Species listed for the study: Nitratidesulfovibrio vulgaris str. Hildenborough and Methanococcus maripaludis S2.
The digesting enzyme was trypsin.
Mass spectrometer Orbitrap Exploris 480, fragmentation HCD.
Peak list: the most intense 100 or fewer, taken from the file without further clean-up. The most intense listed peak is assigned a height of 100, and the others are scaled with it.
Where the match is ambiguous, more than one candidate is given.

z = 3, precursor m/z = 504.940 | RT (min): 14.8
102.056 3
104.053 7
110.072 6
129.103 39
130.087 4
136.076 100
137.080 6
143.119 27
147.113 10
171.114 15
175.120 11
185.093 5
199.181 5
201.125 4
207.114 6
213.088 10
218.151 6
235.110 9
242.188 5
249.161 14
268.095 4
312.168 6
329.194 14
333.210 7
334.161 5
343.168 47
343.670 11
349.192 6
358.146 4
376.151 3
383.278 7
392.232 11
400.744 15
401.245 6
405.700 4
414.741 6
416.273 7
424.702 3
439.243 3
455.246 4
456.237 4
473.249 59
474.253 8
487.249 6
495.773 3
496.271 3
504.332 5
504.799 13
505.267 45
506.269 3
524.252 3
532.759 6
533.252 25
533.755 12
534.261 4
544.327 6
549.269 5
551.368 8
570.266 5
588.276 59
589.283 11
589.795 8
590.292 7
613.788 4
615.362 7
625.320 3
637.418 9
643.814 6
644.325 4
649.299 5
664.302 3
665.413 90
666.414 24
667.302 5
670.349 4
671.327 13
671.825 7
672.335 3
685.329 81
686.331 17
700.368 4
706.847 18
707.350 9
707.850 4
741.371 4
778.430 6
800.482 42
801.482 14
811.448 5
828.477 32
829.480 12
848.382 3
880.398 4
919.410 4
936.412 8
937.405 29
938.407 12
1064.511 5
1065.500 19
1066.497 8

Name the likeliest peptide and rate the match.
LLRPANYPDGSPGR - firm

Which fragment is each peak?
136.076  immonium Y
137.080  immonium Y isotope
175.120  y1
185.093  int(SP)
199.181  a2
213.088  int(PD)
312.168  y3-NH3
329.194  y3
333.210  b6(2+)
334.161  y7-H2O(2+)
343.168  y7(2+)
343.670  y7(2+) isotope
376.151  int(YPD)
383.278  b3
414.741  b7(2+)
424.702  y8(2+)
439.243  int(RPAN)
473.249  y5
474.253  y5 isotope
551.368  b5
570.266  y6-H2O
588.276  y6
589.283  y6 isotope
637.418  a6
643.814  y12(2+)
665.413  b6
666.414  b6 isotope
685.329  y7
686.331  y7 isotope
700.368  y13(2+)
800.482  a7
801.482  a7 isotope
811.448  b7-NH3
828.477  b7
829.480  b7 isotope
Probably mixed in: VAYIKGTNDAEMAK [z=3] - y1 147.113, b2 171.114, y2 218.151, y3 349.192, y5 549.269, y6 664.302, y9 936.412, y10 1064.511